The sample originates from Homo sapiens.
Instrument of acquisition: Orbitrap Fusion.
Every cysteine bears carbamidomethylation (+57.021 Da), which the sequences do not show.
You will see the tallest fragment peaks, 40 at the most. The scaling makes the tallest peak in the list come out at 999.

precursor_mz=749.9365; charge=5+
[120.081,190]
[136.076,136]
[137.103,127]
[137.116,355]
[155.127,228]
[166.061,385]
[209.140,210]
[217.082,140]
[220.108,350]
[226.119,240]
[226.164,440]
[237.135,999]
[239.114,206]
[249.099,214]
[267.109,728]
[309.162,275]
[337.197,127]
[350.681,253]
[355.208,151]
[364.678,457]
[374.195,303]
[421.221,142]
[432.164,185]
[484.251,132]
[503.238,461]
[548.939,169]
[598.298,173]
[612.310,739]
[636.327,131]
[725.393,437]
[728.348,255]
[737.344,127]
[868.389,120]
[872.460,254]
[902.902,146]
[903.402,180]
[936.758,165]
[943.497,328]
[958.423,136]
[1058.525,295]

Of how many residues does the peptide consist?
32 residues.

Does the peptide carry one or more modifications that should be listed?
Yes, modified as follows: a heavy SILAC label on K10, phosphorylation on S17 and a heavy SILAC label on K32.

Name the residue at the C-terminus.
K (lysine).

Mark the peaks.
120.081: imm F
136.076: imm Y
137.116: y1-H2O
155.127: y1
209.140: a2
226.119: PQ internal
226.164: y2
237.135: b2
239.114: HE-CO internal
249.099: HE-H2O internal
267.109: HE internal
337.197: y3-H2O
355.208: y3
364.678: b6++
374.195: b3
421.221: b7++
484.251: y4
503.238: b4
548.939: b14+++
598.298: y11++
612.310: y6
725.393: y7
728.348: b6
737.344: y13++
868.389: y15++
872.460: y8
902.902: y16-H3PO4++
903.402: y16-H3PO4++ isotope
943.497: y9
1058.525: y10

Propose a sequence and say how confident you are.
VHHEPQLSDK(+8.01)VHNDAQS(+79.97)FDYDHDAFLGAEEAK(+8.01) [90%]; VHHEPQLS(+79.97)DK(+8.01)VHNDAQSFDYDHDAFLGAEEAK(+8.01) [10%]
The site of the modification is ambiguous.

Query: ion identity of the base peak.
The peak at m/z 237.135 is assigned to b2, which represents the first 2 residues (VH), charge 1+.